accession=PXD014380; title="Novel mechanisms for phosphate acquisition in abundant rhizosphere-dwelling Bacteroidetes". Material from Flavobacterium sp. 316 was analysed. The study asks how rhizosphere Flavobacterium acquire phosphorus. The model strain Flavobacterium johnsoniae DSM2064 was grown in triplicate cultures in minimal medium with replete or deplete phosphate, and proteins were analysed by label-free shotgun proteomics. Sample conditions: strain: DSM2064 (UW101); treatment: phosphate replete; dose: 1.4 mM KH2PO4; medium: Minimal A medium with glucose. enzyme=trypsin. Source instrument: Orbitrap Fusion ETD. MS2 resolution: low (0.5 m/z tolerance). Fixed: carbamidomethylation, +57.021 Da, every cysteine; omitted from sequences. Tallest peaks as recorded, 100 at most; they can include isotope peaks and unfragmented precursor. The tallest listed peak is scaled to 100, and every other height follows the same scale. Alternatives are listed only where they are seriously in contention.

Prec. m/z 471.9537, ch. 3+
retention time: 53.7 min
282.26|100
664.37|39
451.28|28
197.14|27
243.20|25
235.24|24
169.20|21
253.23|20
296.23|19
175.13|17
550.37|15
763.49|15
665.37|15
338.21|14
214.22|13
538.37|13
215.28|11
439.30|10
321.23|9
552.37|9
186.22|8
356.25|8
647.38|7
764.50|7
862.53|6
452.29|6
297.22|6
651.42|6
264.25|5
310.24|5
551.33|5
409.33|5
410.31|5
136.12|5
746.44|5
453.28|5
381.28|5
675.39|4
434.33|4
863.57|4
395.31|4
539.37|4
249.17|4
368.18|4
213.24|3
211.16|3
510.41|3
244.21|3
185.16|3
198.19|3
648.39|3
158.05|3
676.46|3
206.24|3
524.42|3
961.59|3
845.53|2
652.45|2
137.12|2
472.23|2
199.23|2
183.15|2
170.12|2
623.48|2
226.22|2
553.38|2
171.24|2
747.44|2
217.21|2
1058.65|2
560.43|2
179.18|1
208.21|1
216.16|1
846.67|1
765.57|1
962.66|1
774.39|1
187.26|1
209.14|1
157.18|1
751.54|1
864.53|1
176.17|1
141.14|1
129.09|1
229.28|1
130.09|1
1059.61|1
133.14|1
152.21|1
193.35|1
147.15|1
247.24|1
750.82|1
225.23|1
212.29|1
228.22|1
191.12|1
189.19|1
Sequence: IEIPVVVNVLYR (99%)
Precursor error: +0.1 ppm; Cleavages seen: 10 of 11; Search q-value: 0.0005; Stretches of unproven order: I1-E2
Fragment assignments: y_1 (175.13), y_2 (338.21), y_3 (451.28), y_4 (550.37), y_5 (664.37), y_6 (763.49), y_7 (862.53), y_8 (961.59), b_2 (243.20), b_3 (356.25), b_5 (552.37), b_6 (651.42), y_2-NH3 (321.23), y_5-NH3 (647.38), y_6-NH3 (746.44), y_7-NH3 (845.53), a_5 (524.42), imm(Y) (136.12), y_3 M+1 (452.29), y_4 M+1 (551.33), b_5 M+1 (553.38), y_5-NH3 M+1 (648.39), b_6 M+1 (652.45), y_5 M+1 (665.37), y_6-NH3 M+1 (747.44), y_6 M+1 (764.50), y_7-NH3 M+1 (846.67), y_7 M+1 (863.57), y_8 M+1 (962.66)